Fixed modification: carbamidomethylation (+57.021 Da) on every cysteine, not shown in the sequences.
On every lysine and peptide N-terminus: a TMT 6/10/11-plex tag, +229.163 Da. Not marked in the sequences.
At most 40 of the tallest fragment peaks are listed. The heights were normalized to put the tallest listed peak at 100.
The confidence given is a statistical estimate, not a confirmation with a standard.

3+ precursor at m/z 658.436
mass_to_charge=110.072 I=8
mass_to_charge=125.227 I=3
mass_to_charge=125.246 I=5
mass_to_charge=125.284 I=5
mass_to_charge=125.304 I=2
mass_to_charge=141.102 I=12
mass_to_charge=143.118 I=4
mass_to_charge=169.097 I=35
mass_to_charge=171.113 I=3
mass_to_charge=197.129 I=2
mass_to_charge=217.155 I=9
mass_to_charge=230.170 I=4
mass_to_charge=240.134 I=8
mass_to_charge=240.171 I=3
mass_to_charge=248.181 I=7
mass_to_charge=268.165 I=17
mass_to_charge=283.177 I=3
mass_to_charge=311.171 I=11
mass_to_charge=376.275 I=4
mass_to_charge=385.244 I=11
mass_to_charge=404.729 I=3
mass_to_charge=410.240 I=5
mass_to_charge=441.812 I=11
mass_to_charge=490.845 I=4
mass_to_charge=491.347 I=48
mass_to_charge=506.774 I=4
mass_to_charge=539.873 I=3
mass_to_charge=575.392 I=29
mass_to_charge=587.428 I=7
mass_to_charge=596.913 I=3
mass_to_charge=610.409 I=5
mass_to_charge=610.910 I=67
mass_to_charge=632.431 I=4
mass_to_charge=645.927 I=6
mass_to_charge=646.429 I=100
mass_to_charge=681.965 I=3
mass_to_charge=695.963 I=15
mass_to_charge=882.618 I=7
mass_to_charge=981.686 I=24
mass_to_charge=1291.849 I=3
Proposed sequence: KPVVVPAAAVVVPAVV
Probability correct: 0.99
Chemical formula: C89[13C]8H167N19[15N]2O21
Theoretical neutral mass: 1972.2854 Da
Share of listed intensity explained: 86%
Bond coverage: 10 of 15
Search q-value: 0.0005
Neutral mass: 1972.286 Da
Labelled peaks: internal PA-CO = 141.102 | internal AV-CO = 143.118 | internal PA = 169.097 | internal AV = 171.113 | internal PV = 197.129 | y2 = 217.155 | cleaved tag = 230.170 | internal PAA = 240.134 | internal VPA = 268.165 | internal PAAA = 311.171 | y4 = 385.244 | internal PAAAV = 410.240 | b4^2+ = 441.812 | b5^2+ = 491.347 | b6^2+ = 539.873 | b7^2+ = 575.392 | b1 = 587.428 | b8^2+ = 610.910 | b9^2+ = 646.429 | b10^2+ = 695.963 | b4 = 882.618 | b5 = 981.686 | b9 = 1291.849

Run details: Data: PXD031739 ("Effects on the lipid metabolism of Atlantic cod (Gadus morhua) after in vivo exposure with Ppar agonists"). Organism(s): Gadus morhua. The proteins underwent trypsin digestion. Instrument: Q Exactive, HCD.